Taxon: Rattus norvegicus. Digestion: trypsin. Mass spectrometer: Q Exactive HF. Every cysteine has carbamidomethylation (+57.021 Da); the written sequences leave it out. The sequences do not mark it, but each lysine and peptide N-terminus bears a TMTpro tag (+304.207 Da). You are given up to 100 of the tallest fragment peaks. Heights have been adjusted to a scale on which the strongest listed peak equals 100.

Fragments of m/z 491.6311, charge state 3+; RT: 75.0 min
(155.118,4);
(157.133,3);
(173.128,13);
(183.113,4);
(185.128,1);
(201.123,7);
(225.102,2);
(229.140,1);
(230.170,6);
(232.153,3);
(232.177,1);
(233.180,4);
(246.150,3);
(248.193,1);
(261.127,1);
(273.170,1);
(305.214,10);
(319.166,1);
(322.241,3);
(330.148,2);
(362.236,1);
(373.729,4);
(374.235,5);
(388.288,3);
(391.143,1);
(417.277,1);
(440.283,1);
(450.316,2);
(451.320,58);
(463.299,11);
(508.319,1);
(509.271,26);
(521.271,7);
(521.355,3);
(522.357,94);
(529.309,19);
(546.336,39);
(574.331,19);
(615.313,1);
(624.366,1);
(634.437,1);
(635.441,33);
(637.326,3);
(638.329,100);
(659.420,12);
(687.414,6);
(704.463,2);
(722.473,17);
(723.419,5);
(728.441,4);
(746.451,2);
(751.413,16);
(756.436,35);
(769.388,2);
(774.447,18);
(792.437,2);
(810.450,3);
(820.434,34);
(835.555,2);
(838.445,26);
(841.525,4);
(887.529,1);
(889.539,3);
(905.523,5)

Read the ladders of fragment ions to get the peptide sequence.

In neutral form, the 3+ precursor at m/z 491.6311 has a mass of 1471.871 Da.

y series | from C-terminus | start H2O + H+ (19.018):
y1 451.320: +432.302 = K(+304.21)
y2 522.357: +71.037 = A
y3 635.441: +113.084 = L/I
y4 722.473: +87.032 = S
y5 835.555: +113.082 = L/I
Beyond the last y ion, up to the whole peptide (MH+): 637.32 = a mass that would fit M(+15.99) + W, after taking off the terminal +304.21

The b ladder begins at 1.007 (a proton) and is read from the N-terminus:
b2 638.329: +637.322 = a mass that would fit M(+15.99) + W, after taking off the terminal +304.21
b3 751.413: +113.084 = L/I
b4 838.445: +87.032 = S
Whole peptide (MH+, less water) minus the last b ion: 616.42 = a stretch that the mass alone does not identify

Sequence with mass gaps: [637.322 Da]LSLAK. I and L are not distinguished.

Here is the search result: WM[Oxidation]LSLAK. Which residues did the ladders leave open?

637.322: [TMTpro]-WM[Oxidation], 637.322 by calculation
Whole peptide: calculated 1471.872 Da, measured 1471.871.

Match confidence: 99%
Assigned peaks: internal LA-CO at 157.13, internal LS-CO at 173.13, internal LS-H2O at 183.11, internal LA at 185.13, internal LS at 201.12, internal M[Oxidation]L at 261.13, whole tag at 305.21, y(1) at 451.32, a(1) at 463.30, y(2) at 522.36, b(2)-CH4SO at 574.33, y(3) at 635.44, b(2) at 638.33, b(3)-CH4SO at 687.41, y(4)-H2O at 704.46, y(4) at 722.47, a(3) at 723.42, b(3) at 751.41, b(4)-CH4SO at 774.45, a(4) at 810.45, b(4)-H2O at 820.43, y(5) at 835.56, b(4) at 838.45, b(5)-CH4SO at 887.53